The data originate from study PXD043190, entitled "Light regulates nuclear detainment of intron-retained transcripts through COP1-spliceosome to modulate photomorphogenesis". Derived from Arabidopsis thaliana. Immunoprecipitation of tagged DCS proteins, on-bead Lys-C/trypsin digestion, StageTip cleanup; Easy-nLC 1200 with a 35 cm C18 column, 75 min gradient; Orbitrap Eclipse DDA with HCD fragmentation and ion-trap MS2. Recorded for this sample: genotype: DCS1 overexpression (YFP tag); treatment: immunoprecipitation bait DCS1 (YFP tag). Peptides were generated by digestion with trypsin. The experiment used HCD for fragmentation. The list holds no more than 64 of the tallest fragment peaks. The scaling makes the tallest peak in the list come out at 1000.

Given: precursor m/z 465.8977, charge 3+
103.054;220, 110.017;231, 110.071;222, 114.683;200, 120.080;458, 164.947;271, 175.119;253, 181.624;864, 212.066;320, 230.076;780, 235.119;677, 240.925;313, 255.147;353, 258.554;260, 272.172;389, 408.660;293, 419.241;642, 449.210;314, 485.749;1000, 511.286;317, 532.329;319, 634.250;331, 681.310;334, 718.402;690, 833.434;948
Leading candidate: DNVPHDWLFPR
Chance of being right: 0.99
Modified residues: none; Molecular formula: C65H90N18O17; Theoretical neutral mass: 1394.6731 Da; Mass error: -1.3 ppm; Share of listed intensity explained: 64%; Cleavage: one end was not made by the enzyme
Annotated peaks: H immonium at 110.071, F immonium at 120.080, y1 at 175.119, b2-H2O at 212.066, b2 at 230.076, int(PH) at 235.119, y2-NH3 at 255.147, y2 at 272.172, y3 at 419.241, y7++ at 485.749, y4 at 532.329, y5 at 718.402, y6 at 833.434